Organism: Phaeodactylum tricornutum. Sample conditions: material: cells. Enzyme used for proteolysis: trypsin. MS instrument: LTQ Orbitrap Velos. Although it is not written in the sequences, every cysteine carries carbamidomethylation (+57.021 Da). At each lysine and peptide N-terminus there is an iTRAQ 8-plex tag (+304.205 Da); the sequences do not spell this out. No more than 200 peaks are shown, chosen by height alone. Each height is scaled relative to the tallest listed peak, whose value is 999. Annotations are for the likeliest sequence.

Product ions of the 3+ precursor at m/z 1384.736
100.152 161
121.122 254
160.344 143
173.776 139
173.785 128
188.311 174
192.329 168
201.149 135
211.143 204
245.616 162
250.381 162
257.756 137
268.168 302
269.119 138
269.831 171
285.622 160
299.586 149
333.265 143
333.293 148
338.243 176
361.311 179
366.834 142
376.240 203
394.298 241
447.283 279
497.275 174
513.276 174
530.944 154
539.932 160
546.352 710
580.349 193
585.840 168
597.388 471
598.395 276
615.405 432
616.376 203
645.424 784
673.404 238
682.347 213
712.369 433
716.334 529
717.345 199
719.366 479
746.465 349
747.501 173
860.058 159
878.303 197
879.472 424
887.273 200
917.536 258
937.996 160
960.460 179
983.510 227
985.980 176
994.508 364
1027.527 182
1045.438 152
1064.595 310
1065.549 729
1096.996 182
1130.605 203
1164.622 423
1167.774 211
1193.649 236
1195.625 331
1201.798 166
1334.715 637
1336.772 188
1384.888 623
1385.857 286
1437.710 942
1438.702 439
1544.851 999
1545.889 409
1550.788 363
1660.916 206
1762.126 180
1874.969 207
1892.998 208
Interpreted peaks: 580.349: y2 | 879.472: y5 | 994.508: y6 | 1065.549: y7 | 1164.622: y8 | 1334.715: y10 | 1544.851: y12 | 1130.605: y18++ | 447.283: b2 | 546.352: b3 | 645.424: b4 | 746.465: b5 | 917.536: b7 | 1064.595: b8 | 1193.649: b9 | 1437.710: b11 | 1550.788: b12 | 1892.998: b16 | 1874.969: b16-H2O | 211.143: LP internal | 716.334: PLGFWD internal | 121.122: tag reporter | 1438.702: b11 isotope
Sequences that fit:
  AAVVTGNFEEDIGATLPLGFWDPLGLVADGNQEK: 90%
Calculated mass: 4151.1676 Da
Share of listed intensity explained: 46%
Cleavages seen: 17 of 33